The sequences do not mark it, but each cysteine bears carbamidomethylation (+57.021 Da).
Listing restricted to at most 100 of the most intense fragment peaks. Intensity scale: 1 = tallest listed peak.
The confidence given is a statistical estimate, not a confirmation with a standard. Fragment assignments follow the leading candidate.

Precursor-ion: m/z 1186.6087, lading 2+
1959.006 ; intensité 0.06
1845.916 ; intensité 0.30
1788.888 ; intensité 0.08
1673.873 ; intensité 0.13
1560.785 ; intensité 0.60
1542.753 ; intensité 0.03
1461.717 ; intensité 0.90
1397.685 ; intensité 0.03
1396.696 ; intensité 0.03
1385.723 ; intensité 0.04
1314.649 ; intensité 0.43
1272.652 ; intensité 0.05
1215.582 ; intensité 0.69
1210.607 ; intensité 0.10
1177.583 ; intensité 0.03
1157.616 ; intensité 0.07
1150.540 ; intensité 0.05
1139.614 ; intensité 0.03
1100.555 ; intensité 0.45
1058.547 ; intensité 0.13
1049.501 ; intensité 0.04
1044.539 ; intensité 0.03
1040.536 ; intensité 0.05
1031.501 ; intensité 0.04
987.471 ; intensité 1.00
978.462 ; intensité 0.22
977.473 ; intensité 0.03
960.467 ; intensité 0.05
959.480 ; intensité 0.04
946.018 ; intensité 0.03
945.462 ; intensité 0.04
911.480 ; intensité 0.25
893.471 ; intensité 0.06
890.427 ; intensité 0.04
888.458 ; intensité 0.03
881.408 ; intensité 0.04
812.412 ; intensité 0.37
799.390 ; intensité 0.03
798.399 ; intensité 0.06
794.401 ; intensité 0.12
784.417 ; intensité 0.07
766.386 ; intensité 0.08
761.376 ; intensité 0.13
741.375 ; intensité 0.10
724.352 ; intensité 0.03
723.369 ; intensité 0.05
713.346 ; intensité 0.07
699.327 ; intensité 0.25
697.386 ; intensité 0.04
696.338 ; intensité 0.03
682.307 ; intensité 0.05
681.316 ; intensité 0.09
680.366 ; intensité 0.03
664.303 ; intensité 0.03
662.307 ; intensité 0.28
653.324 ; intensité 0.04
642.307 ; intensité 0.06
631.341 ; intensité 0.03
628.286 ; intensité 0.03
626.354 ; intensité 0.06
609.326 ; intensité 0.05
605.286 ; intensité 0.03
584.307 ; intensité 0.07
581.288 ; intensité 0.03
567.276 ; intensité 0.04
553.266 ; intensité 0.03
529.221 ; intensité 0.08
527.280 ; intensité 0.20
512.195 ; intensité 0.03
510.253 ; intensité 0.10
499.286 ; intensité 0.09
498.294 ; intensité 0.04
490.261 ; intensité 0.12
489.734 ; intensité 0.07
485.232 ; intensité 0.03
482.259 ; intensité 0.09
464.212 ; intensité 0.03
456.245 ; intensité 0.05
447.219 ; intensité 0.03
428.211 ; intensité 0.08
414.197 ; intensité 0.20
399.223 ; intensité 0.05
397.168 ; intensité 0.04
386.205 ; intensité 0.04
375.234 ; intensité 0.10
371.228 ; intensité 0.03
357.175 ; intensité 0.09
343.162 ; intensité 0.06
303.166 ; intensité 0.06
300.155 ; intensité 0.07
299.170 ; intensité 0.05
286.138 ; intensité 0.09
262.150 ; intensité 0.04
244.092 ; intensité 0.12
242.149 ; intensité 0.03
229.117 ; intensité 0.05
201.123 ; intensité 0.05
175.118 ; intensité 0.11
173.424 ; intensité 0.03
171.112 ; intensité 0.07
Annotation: 175.12 y1 | 262.15 y2 | 375.23 y3 | 490.26 y4 | 605.29 y5 | 662.31 y6 | 761.38 y7 | 890.43 y8 | 987.47 y9 | 1100.56 y10 | 1215.58 y11 | 1314.65 y12 | 1461.72 y13 | 1560.79 y14 | 1673.87 y15 | 1788.89 y16 | 1845.92 y17 | 1959.01 y18 | 171.11 b2 | 286.14 b3 | 414.20 b4 | 527.28 b5 | 584.31 b6 | 699.33 b7 | 812.41 b8 | 911.48 b9 | 1058.55 b10 | 1157.62 b11 | 1272.65 b12 | 1385.72 b13 | 397.17 b4-NH3 | 510.25 b5-NH3 | 567.28 b6-NH3 | 681.32 b7-H2O | 682.31 b7-NH3 | 794.40 b8-H2O | 893.47 b9-H2O | 1040.54 b10-H2O | 1139.61 b11-H2O | 386.21 a4 | 499.29 a5 | 784.42 a8 | 1177.58 p-H2O++ | 201.12 internal LS | 229.12 internal DI | 242.15 internal QL | 244.09 internal DQ | 299.17 internal QLG | 343.16 internal VDQ | 357.18 internal DQL | 399.22 internal LGDI | 456.25 internal VDQL
Assignment: AVDQLGDIVFVDLPEVGDDLSR (0.90)
Modifications: none
Theoretical neutral mass: 2371.1907 Da
Intensity explained: 78%
Neutral mass: 2371.203 Da
Termini: one end was not made by the enzyme
Stretches of unproven order: A1-V2

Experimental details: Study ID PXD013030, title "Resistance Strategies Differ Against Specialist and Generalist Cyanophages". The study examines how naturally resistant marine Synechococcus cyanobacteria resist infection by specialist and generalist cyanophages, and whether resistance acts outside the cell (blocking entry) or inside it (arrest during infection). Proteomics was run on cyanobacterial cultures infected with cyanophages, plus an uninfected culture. Recorded for this sample: organism: Synechococcus; treatment: cyanophage infection. Proteolysis: trypsin. Which instrument and fragmentation? Q Exactive and HCD.